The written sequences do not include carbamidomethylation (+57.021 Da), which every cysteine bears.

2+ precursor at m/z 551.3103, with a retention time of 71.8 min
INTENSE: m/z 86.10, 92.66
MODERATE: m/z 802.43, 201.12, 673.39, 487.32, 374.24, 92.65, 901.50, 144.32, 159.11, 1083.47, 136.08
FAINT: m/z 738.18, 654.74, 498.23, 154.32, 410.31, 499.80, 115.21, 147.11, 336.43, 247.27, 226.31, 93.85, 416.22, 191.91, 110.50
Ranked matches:
1. LSVEADIGGLK [firm]
PTMs: none
Chemical formula: C48H84N12O17
Monoisotopic mass: 1100.6077 Da
Intensity explained: 47%
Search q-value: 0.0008
Protein: Keratin, type I cytoskeletal 13-like (LOC115575999, A0A671WD09)
Location: 183-193
Organism: Sparus aurata
Fragment assignments: 86.10: immonium L/I, 147.11: y1, 201.12: b2, 374.24: y4, 487.32: y5, 673.39: y7, 802.43: y8, 901.50: y9

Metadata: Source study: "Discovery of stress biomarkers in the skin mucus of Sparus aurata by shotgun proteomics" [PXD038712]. Sample species: Sparus aurata. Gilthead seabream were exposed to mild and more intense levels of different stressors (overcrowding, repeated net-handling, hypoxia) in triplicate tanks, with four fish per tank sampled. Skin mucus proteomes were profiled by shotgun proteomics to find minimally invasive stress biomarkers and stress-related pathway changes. Conditions of this sample: material: skin mucus; treatment: hypoxia. The digestion used trypsin. Note that the instrument was Q Exactive.